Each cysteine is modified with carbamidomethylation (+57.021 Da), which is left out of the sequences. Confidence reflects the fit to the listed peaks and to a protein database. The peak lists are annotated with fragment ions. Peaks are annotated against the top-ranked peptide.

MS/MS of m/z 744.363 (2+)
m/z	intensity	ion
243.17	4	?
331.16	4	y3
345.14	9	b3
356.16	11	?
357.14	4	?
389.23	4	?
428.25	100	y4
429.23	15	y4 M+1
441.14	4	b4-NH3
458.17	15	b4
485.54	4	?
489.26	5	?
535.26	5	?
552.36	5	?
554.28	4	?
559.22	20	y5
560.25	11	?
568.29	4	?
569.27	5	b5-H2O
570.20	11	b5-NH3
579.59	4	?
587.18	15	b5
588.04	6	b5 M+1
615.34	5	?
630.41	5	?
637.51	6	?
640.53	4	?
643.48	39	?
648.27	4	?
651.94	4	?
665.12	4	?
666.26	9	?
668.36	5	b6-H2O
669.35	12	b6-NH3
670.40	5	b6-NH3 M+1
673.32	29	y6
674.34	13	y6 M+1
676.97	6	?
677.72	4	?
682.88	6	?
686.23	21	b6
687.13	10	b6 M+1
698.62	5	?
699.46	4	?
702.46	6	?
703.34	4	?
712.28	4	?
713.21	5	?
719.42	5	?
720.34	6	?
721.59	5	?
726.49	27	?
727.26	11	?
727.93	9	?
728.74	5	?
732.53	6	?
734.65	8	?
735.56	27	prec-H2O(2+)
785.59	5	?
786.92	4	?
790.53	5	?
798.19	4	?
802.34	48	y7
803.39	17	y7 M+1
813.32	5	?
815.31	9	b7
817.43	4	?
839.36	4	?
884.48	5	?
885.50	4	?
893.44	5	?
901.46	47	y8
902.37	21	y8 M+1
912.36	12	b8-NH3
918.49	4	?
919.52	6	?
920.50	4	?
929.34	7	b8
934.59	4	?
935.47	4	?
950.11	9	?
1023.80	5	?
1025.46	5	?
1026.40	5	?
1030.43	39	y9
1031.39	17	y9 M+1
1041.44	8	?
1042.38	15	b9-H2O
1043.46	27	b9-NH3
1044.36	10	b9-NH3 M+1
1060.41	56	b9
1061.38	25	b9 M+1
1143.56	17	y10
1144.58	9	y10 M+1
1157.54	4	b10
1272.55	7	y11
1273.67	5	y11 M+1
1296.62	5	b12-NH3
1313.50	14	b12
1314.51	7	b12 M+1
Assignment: TNELEVENMPGVR [firm, 99%]
Mods: none | Theoretical neutral mass: 1486.7086 Da | Intensity explained: 67% | Bond coverage: 10 of 12 | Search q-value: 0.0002 | Taxon: Ceratopteris richardii | Stretches of unproven order: T1-N2, G11-V12

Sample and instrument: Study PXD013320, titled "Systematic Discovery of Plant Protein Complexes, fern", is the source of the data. Sample species: Ceratopteris richardii. Native protein complexes of fern (Ceratopteris richardii) frond extract were separated by size exclusion chromatography to profile co-fractionating proteins. Runs are consecutive fractions of a single separation, with no treatment comparison. Sample details: run type: fraction series; material: frond extract; extract: native extract, size exclusion chromatography. Digested with trypsin. MS used: Orbitrap Fusion. MS2 resolution: low (0.5 m/z tolerance).